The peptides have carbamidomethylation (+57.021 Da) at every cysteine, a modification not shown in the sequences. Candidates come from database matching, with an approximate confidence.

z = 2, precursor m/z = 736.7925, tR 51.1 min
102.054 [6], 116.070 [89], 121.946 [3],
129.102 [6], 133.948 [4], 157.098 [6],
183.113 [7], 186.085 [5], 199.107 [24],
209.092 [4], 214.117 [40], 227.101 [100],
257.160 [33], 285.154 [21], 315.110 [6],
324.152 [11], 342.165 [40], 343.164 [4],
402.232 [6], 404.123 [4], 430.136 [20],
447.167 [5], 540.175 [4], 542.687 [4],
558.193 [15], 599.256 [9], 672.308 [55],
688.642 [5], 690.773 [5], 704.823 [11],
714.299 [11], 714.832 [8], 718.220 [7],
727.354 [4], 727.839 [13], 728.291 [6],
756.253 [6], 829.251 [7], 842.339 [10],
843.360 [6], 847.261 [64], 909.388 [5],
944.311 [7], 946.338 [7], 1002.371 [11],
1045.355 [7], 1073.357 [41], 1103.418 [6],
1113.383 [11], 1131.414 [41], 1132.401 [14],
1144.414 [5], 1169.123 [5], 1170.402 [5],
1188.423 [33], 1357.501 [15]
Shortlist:
1. VGGAPGCDQCEPEP: 99%
Modified residues: only the fixed ones
Molecular formula: C58H89N17O24S2
Calculated mass: 1471.5708 Da
Share of listed intensity explained: 64%
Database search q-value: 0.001
Residues whose order the peaks leave open: V1-G2, P5-C7, D8-Q9, P12-E13
Labelled peaks: 102.054 [immonium E]; 116.070 [y1]; 129.102 [a2]; 157.098 [b2]; 186.085 [internal-GGA]; 214.117 [b3]; 227.101 [y2-H2O]; 257.160 [a4]; 285.154 [b4]; 315.110 [internal-PGC]; 324.152 [y3-H2O]; 342.165 [y3]; 404.123 [internal-CDQ]; 430.136 [internal-PGCD]; 558.193 [internal-PGCDQ]; 599.256 [b7]; 718.220 [internal-PGCDQC]; 842.339 [b9]; 1002.371 [b10]; 1073.357 [y9-H2O]; 1103.418 [a11]; 1131.414 [b11]; 1170.402 [y10-H2O]; 1188.423 [y10]; 1357.501 [b13]

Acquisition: The sample: strain: C57BL/6J; material: feces; treatment: 20% casein protein diet. Proteolysis was carried out with trypsin. Instrument: Q Exactive HF; fragmentation: HCD.